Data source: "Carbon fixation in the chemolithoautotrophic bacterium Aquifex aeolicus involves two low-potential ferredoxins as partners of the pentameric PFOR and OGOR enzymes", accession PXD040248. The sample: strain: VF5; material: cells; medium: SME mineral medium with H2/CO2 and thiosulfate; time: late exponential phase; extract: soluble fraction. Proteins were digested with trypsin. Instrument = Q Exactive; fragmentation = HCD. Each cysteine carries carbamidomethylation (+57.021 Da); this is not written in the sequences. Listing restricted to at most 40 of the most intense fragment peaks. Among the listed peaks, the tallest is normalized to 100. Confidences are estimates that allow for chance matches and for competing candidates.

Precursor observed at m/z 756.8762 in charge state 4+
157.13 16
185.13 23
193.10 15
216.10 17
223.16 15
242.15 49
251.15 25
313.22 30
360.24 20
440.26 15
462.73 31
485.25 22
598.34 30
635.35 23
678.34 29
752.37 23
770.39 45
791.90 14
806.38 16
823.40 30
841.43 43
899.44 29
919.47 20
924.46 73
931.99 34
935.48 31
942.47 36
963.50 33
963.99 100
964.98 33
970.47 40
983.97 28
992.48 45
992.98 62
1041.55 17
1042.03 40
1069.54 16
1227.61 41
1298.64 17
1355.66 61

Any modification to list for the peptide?
Negative.

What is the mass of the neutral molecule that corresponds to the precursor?
3023.476 Da, the result of (m/z minus 1.00728) times 4.

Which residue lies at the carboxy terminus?
Residue: arginine (R).

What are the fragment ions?
y3: 360.24
y6: 752.37
y7: 823.40
y8: 970.47
y9: 1069.54
y12: 1298.64
y13: 1355.66
y13++: 678.34
y15++: 791.90
y19++: 992.48
b2: 251.15
b4: 485.25
b5: 598.34
b7: 770.39
b8: 841.43
b9: 942.47
b10: 1041.55
b12: 1227.61
b18++: 899.44
y7-NH3: 806.38
y19-NH3++: 983.97
b9-H2O: 924.46
b9-H2O++: 462.73
a2: 223.16
LA-CO internal: 157.13
LA internal: 185.13
NT internal: 216.10
IGA internal: 242.15
y19++ M+1: 992.98

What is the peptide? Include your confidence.
HLAYIGDATVGENTNIGAGTVFANYDGKR (confidence 0.99)

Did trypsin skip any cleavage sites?
It contains 1, located after K28.

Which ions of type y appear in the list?
y3, y6, y7, y8, y9, y12, y13, y15 and y19.